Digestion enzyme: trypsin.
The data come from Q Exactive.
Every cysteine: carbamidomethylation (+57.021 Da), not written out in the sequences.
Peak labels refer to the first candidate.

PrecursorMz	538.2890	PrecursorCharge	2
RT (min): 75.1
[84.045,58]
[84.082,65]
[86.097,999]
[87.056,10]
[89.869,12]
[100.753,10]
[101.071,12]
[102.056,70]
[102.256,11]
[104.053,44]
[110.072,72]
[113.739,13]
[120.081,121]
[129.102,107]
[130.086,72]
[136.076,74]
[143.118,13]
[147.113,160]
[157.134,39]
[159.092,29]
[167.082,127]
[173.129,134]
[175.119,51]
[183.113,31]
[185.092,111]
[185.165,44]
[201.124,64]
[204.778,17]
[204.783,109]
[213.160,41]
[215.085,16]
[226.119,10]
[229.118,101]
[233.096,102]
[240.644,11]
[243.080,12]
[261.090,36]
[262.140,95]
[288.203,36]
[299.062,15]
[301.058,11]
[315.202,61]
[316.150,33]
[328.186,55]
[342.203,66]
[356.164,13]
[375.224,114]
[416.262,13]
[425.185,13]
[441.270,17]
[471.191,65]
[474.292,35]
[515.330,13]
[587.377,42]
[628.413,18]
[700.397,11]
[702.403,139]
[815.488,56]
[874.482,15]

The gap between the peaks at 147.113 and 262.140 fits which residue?
Observed 115.027, residue mass 115.027, matched to aspartate (D).

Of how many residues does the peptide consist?
9 residues long.

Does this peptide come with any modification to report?
No, there is none to report.

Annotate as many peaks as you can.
[(147.113, "y1 +K"), (262.140, "y2 +D"), (375.224, "y3 +L"), (474.292, "y4 +V"), (587.377, "y5 +L"), (702.403, "y6 +D"), (815.488, "y7 +I"), (261.090, "b2 +EM"), (129.102, "y1-H2O"), (130.086, "y1-NH3"), (243.080, "b2-H2O"), (356.164, "b3-H2O"), (471.191, "b4-H2O"), (102.056, "a1"), (233.096, "a2"), (185.165, "int. LV-CO"), (201.124, "int. ID-CO"), (213.160, "int. LV"), (229.118, "int. ID"), (328.186, "int. DLV"), (342.203, "int. IDL"), (441.270, "int. IDLV"), (84.045, "imm. E-H2O"), (84.082, "imm. K-NH3"), (86.097, "imm. L/I"), (104.053, "imm. M")]

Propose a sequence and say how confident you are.
#1 EMIDLVLDK - 99%